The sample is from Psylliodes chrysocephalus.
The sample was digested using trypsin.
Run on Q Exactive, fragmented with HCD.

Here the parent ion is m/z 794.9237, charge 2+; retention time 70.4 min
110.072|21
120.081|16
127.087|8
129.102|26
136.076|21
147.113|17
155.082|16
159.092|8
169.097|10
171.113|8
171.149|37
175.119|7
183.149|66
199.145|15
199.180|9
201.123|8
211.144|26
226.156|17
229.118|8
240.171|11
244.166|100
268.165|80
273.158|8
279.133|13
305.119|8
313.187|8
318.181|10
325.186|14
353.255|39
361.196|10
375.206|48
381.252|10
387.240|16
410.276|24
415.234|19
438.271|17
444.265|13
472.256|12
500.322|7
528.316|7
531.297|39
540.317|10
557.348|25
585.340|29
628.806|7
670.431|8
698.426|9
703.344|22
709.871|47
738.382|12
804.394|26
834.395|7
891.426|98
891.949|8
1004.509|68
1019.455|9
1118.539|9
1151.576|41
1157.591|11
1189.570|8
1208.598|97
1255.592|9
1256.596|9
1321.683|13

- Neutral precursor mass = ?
  1587.833 Da, i.e. (m/z − 1.00728) × 2.

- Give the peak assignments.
  147.11: y1; 244.17: y2; 375.21: y3; 531.30: y5; 703.34: y7; 804.39: y8; 891.43: y9; 1004.51: y10; 1151.58: y11; 1208.60: y12; 1321.68: y13; 709.87: y14++; 738.38: y15++; 171.11: b2; 268.17: b3; 381.25: b4; 438.27: b5; 585.34: b6; 698.43: b7; 129.10: y1-H2O; 226.16: y2-H2O; 240.17: a3; 353.26: a4; 410.28: a5; 557.35: a6; 670.43: a7; 127.09: int GP-CO; 155.08: int GP; 183.15: int PL-CO; 201.12: int LS; 211.14: int PL; 318.18: int LGF; 325.19: int GPLG; 415.23: int PLGF; 528.32: int PLGFL; 120.08: F immonium

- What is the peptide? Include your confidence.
  * LGPLGFLSTGDGVMPK 0.99

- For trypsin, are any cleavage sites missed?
  Missed sites: 0.

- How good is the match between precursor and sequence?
  The error is -0.1 ppm, given a calculated m/z of 794.9238.

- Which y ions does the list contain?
  y1, y2, y3, y5, y7, y8, y9, y10, y11, y12, y13, y14 and y15.